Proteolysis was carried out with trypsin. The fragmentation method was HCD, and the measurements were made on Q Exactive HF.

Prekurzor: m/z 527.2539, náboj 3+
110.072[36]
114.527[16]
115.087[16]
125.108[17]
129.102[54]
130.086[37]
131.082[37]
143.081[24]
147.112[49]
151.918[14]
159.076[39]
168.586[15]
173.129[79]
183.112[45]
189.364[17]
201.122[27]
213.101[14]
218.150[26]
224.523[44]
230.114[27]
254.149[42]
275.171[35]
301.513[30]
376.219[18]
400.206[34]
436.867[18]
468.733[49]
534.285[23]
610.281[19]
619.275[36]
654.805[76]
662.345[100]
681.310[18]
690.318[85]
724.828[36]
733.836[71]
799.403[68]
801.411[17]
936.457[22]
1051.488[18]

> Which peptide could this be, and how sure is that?
- LSAAADDHHGASATGAK, confident

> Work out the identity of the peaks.
immonium H (110.072) | internal AA-CO (115.087) | y1-H2O (129.102) | y1-NH3 (130.086) | internal SA-CO (131.082) | internal AA (143.081) | y1 (147.112) | internal SA (159.076) | a2 (173.129) | b2-H2O (183.112) | b2 (201.122) | y2 (218.150) | internal SAA (230.114) | b3-H2O (254.149) | y3 (275.171) | y4 (376.219) | y9 2+ (400.206) | y14 3+ (436.867) | y10 2+ (468.733) | y6 (534.285) | y13-H2O 2+ (610.281) | y13 2+ (619.275) | y14 2+ (654.805) | y8 (662.345) | y15-H2O 2+ (681.310) | y15 2+ (690.318) | y16-H2O 2+ (724.828) | y16 2+ (733.836) | y9 (799.403) | y10 (936.457) | y11 (1051.488)